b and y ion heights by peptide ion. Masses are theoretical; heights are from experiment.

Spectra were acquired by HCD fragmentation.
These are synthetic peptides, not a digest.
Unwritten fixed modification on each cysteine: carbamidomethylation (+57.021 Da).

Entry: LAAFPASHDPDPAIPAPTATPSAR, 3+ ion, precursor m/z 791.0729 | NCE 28
175.119:12 (y1)
185.128:65 (b2)
256.166:127 (b3)
266.148:4 (y5 2+)
400.717:812 (y8 2+)
403.234:54 (b4)
430.241:57 (y4)
436.235:40 (y9 2+)
484.762:448 (y10 2+)
500.287:9 (b5)
531.289:50 (y5)
541.304:65 (y11 2+)
561.764:31 (b11 2+)
571.324:6 (b6)
602.326:73 (y6)
610.291:112 (b12 2+)
625.349:9 (y13 2+)
645.809:203 (b13 2+)
702.351:31 (b14 2+)
703.373:57 (y7)
750.878:9 (b15 2+)
786.396:6 (b16 2+)
795.415:18 (b8)
800.426:415 (y8)
871.463:64 (y9)
910.442:73 (b9)
936.466:5 (y19 2+)
968.516:999 (y10)
984.992:44 (y20 2+)
1007.495:8 (b10)
1058.526:6 (y21 2+)
1081.600:16 (y11)
1094.045:7 (y22 2+)
1122.521:119 (b11)
1219.574:15 (b12)
1249.690:13 (y13)
1290.611:170 (b13)
1403.695:290 (b14)
1461.770:7 (y15)
1571.785:14 (b16)

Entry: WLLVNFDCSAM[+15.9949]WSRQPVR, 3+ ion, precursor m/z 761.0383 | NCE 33
175.119:231 (y1)
300.171:999 (b2)
371.240:95 (y3)
413.255:276 (b3)
464.759:16 (y7 2+)
499.299:68 (y4)
512.323:19 (b4)
573.795:14 (y9 2+)
617.311:39 (y10 2+)
697.327:390 (y11 2+)
754.840:226 (y12 2+)
828.375:223 (y13 2+)
885.396:691 (y14 2+)
934.930:577 (y15 2+)
991.472:809 (y16 2+)
1048.014:164 (y17 2+)

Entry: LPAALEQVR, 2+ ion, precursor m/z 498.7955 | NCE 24
175.119:33 (y1)
211.144:84 (b2)
274.187:11 (y2)
282.181:45 (b3)
322.690:4 (y5 2+)
353.218:62 (b4)
393.727:7 (y7 2+)
402.246:21 (y3)
442.253:999 (y8 2+)
466.302:19 (b5)
531.289:80 (y4)
595.345:9 (b6)
644.373:104 (y5)
715.410:134 (y6)
786.447:248 (y7)
883.500:67 (y8)

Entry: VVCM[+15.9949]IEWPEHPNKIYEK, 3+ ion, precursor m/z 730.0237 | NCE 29
147.113:374 (y1)
199.144:279 (b2)
276.155:77 (y2)
359.175:95 (b3)
439.219:153 (y3)
514.780:188 (y8 2+)
627.828:622 (y10 2+)
720.867:999 (y11 2+)
785.388:325 (y12 2+)
841.930:569 (y13 2+)
891.493:473 (y7)
915.448:512 (y14 2+)
995.464:771 (y15 2+)
1028.552:107 (y8)
1254.648:463 (y10)
1440.727:93 (y11)

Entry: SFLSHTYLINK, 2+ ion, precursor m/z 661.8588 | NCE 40
147.113:999 (y1)
235.108:595 (b2)
261.156:583 (y2)
348.192:93 (b3)
374.240:146 (y3)
435.224:59 (b4)
444.751:47 (y7 2+)
572.283:103 (b5)
650.387:74 (y5)
673.330:241 (b6)
751.435:78 (y6)
836.394:179 (b7)
949.478:93 (b8)
975.526:70 (y8)

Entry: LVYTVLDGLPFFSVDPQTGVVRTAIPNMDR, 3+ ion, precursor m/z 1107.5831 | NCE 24
175.119:34 (y1)
213.160:44 (b2)
376.223:32 (b3)
477.271:80 (b4)
576.339:110 (b5)
586.814:18 (y10 2+)
632.282:33 (y5)
689.423:51 (b6)
804.450:48 (b7)
827.938:269 (y15 2+)
861.472:109 (b8)
885.452:33 (y16 2+)
934.986:16 (y17 2+)
974.556:127 (b9)
978.502:73 (y18 2+)
1052.036:35 (y19 2+)
1125.570:17 (y20 2+)
1174.097:999 (y21 2+)
1230.639:50 (y22 2+)
1259.150:154 (y23 2+)
1316.663:136 (y24 2+)
1373.205:193 (y25 2+)
1422.739:41 (y26 2+)
1554.795:18 (y28 2+)

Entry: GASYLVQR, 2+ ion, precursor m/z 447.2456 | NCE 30
129.066:209 (b2)
175.119:167 (y1)
216.098:111 (b3)
258.169:18 (y4 2+)
303.178:189 (y2)
339.700:24 (y5 2+)
379.161:14 (b4)
383.216:4 (y6 2+)
402.246:665 (y3)
492.245:16 (b5)
515.330:999 (y4)
678.393:368 (y5)
765.425:484 (y6)

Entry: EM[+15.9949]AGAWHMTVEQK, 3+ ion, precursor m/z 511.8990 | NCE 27
147.113:50 (y1)
275.171:60 (y2)
277.085:32 (b2)
400.163:5 (b7 2+)
404.214:26 (y3)
436.718:98 (y7 2+)
503.282:28 (y4)
529.758:162 (y8 2+)
565.277:99 (y9 2+)
593.787:511 (y10 2+)
604.330:85 (y5)
629.306:999 (y11 2+)
702.824:21 (y12 2+)
735.371:132 (y6)
872.429:82 (y7)
1058.509:5 (y8)
1130.476:5 (b10)

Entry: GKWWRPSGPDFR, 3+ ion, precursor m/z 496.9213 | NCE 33
175.119:45 (y1)
186.124:182 (b2)
267.637:9 (y4 2+)
322.187:837 (y2)
357.695:9 (b5 2+)
372.203:58 (b3)
388.190:11 (y7 2+)
437.214:7 (y3)
466.241:36 (y8 2+)
478.248:19 (b8 2+)
534.267:12 (y4)
559.281:337 (y9 2+)
584.288:31 (b10 2+)
591.289:20 (y5)
652.320:999 (y10 2+)
657.823:6 (b11 2+)
678.321:16 (y6)
714.383:10 (b5)
716.368:4 (y11 2+)
775.373:133 (y7)
955.490:5 (b8)

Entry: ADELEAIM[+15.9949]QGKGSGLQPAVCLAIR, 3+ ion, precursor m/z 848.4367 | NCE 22
175.119:21 (y1)
187.071:38 (b2)
288.203:16 (y2)
316.114:87 (b3)
359.240:12 (y3)
429.198:77 (b4)
450.260:492 (y8 2+)
472.324:12 (y4)
514.289:73 (y9 2+)
558.241:89 (b5)
570.832:10 (y10 2+)
599.342:9 (y11 2+)
629.278:105 (b6)
632.355:68 (y5)
671.369:19 (y13 2+)
673.816:18 (b13 2+)
702.327:100 (b14 2+)
731.423:39 (y6)
735.417:26 (y14 2+)
742.362:115 (b7)
758.869:148 (b15 2+)
763.927:96 (y15 2+)
802.460:46 (y7)
822.898:488 (b16 2+)
827.956:64 (y16 2+)
871.425:32 (b17 2+)
889.397:49 (b8)
899.513:999 (y8)
901.474:231 (y17 2+)
906.943:20 (b18 2+)
956.478:19 (b19 2+)
958.016:140 (y18 2+)
993.535:159 (y19 2+)
1017.456:37 (b9)
1027.572:113 (y9)
1058.056:142 (y20 2+)
1114.598:39 (y21 2+)
1197.677:19 (y11)
1202.572:22 (b11)
1341.731:14 (y13)
1346.626:23 (b13)
1403.647:26 (b14)
1516.731:67 (b15)
1644.790:66 (b16)

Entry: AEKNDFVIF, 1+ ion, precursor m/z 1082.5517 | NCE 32
201.087:95 (b2)
329.182:165 (b3)
443.225:416 (b4)
558.252:812 (b5)
705.320:579 (b6)
804.389:999 (b7)
882.472:99 (y7)
917.473:385 (b8)

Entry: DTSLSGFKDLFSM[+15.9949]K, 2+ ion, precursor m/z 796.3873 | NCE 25
147.113:181 (y1)
217.082:55 (b2)
294.148:192 (y2)
304.114:238 (b3)
381.180:486 (y3)
417.198:88 (b4)
504.230:229 (b5)
528.249:252 (y4)
588.292:356 (y10 2+)
641.333:496 (y5)
644.834:282 (y11 2+)
649.817:58 (b12 2+)
688.350:738 (y12 2+)
708.320:97 (b7)
738.874:999 (y13 2+)
756.360:354 (y6)
836.415:76 (b8)
884.455:257 (y7)
951.442:527 (b9)
1031.523:96 (y8)
1064.526:296 (b10)
1088.544:633 (y9)
1175.577:743 (y10)
1211.594:329 (b11)
1298.626:89 (b12)

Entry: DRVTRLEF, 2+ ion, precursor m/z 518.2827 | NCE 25
166.086:57 (y1)
272.135:36 (b2)
314.680:32 (b5 2+)
435.743:168 (b7 2+)
460.769:999 (y7 2+)
564.314:12 (y4)
665.362:28 (y5)
764.430:56 (y6)

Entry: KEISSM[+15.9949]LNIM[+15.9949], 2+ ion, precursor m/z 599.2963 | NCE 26
166.053:999 (y1)
279.137:567 (y2)
346.668:15 (b6 2+)
371.229:241 (b3)
393.180:130 (y3)
403.210:19 (b7 2+)
458.261:88 (b4)
460.231:180 (b8 2+)
506.264:86 (y4)
516.773:160 (b9 2+)
545.293:52 (b5)
653.300:35 (y5)
692.328:153 (b6)
740.332:49 (y6)
805.412:217 (b7)
827.364:85 (y7)
919.455:614 (b8)
940.448:32 (y8)
1032.539:724 (b9)